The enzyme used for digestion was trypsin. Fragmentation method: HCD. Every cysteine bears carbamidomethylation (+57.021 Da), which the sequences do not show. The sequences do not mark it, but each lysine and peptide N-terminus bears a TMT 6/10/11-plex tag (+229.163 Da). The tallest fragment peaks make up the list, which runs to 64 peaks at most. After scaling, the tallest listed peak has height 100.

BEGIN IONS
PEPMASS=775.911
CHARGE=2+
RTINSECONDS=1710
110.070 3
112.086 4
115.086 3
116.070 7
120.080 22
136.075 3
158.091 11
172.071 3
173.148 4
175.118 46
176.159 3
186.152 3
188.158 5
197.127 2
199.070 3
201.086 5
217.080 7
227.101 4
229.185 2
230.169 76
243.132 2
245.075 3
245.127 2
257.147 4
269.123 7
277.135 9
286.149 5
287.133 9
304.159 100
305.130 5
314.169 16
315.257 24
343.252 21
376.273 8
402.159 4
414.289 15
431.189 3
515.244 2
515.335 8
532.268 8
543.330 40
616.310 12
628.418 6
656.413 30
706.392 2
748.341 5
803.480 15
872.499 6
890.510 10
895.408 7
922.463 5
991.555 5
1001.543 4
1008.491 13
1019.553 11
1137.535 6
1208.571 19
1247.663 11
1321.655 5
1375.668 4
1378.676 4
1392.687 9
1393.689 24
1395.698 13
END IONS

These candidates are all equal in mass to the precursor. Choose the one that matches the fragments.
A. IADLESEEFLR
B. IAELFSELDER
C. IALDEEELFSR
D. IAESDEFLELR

Choose B, IAELFSELDER.

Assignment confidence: confident, 99%
Interpreted peaks: 175.118 y1 | 304.159 y2 | 532.268 y4 | 748.341 y6 | 895.408 y7 | 1008.491 y8 | 1137.535 y9 | 1208.571 y10 | 343.252 b1 | 414.289 b2 | 543.330 b3 | 656.413 b4 | 803.480 b5 | 890.510 b6 | 1019.553 b7 | 1247.663 b9 | 158.091 y1-NH3 | 286.149 y2-H2O | 287.133 y2-NH3 | 402.159 y3-NH3 | 515.244 y4-NH3 | 872.499 b6-H2O | 1001.543 b7-H2O | 315.257 a1 | 515.335 a3 | 628.418 a4 | 991.555 a7 | 199.070 internal SE-H2O | 201.086 internal AE | 217.080 internal SE | 243.132 internal EL | 245.075 internal DE | 314.169 internal AEL | 112.086 imm(R-NH3) | 120.080 imm(F) | 230.169 cleaved tag